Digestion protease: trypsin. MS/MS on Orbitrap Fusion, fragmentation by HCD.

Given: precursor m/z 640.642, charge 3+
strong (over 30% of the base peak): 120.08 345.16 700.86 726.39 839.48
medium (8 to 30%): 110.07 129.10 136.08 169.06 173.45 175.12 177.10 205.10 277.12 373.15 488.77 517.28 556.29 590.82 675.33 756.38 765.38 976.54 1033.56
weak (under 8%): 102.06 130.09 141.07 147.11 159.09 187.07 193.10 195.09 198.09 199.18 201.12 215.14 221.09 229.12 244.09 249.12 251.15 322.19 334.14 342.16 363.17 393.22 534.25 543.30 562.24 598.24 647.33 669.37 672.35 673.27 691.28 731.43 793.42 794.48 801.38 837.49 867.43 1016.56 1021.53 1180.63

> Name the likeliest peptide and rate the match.
EGGFEGYFGHLGIYAFR
Posterior probability: 0.99
Other contenders: none

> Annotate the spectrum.
102.06 = a1, 110.07 = immonium H, 120.08 = immonium F, 136.08 = immonium Y, 169.06 = b2-H2O, 175.12 = y1, 177.10 = internal GF-CO, 187.07 = b2, 193.10 = internal GY-CO, 195.09 = internal GH, 205.10 = internal GF, 221.09 = internal GY, 244.09 = b3, 249.12 = internal FE-CO, 251.15 = internal HL, 277.12 = internal FE, 322.19 = y2, 334.14 = internal GFE, 342.16 = internal FGH, 373.15 = b4-H2O, 393.22 = y3, 488.77 = y8++, 517.28 = y9++, 556.29 = y4, 590.82 = y10++, 669.37 = y5, 672.35 = y11++, 700.86 = y12++, 726.39 = y6, 756.38 = y13-H2O++, 765.38 = y13++, 839.48 = y7, 867.43 = y15++, 976.54 = y8, 1033.56 = y9, 1180.63 = y10